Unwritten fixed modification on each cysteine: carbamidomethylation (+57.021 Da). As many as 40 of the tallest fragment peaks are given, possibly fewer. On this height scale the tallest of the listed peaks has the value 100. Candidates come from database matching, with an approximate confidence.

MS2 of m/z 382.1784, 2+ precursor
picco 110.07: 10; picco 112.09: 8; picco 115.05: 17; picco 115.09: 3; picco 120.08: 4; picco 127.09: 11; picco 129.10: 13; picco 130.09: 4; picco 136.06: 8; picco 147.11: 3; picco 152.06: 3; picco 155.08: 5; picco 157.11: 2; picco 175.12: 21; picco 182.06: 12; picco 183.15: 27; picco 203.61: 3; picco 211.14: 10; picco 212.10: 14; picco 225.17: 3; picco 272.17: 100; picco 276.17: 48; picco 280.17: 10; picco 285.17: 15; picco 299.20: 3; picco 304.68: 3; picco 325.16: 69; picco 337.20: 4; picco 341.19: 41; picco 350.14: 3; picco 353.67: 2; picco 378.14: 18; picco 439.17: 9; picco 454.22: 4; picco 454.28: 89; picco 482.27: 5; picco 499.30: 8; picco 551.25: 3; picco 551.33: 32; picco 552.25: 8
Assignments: 175.12 is y1 +R, 272.17 is y2 +P, 439.17 is y3 +S[+79.9663], 552.25 is y4 +L, 325.16 is y5++ +P, 353.67 is y6++ +G, 115.05 is b2 +GG, 212.10 is b3 +P, 157.11 is y1-H2O, 341.19 is y3-H3PO4, 454.28 is y4-H3PO4, 551.33 is y5-H3PO4, 276.17 is y5-H3PO4++, 304.68 is y6-H3PO4++, 127.09 is int(GP-CO), 155.08 is int(GP), 183.15 is int(PL-CO), 211.14 is int(PL), 378.14 is int(PLS[+79.9663]), 112.09 is imm R-NH3
Proposed sequence: GGPLS[+79.9663]PR (confident)
Modified residues: phosphorylation on S5 | Monoisotopic mass: 762.3426 Da | Explained intensity: 82% | Bonds covered: 6 of 6 | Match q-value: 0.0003 | From protein: Trinucleotide repeat-containing gene 18 protein (TNRC18, O15417) | Residues: 2029-2035 | Protein's organism: Homo sapiens | Observed mass: 762.342 Da | Order not fixed by the main ion series: none

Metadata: Sample origin: Homo sapiens. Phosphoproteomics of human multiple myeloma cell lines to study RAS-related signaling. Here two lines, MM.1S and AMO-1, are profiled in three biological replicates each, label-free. For digestion, trypsin was used. Run on Q Exactive Plus, fragmented with HCD.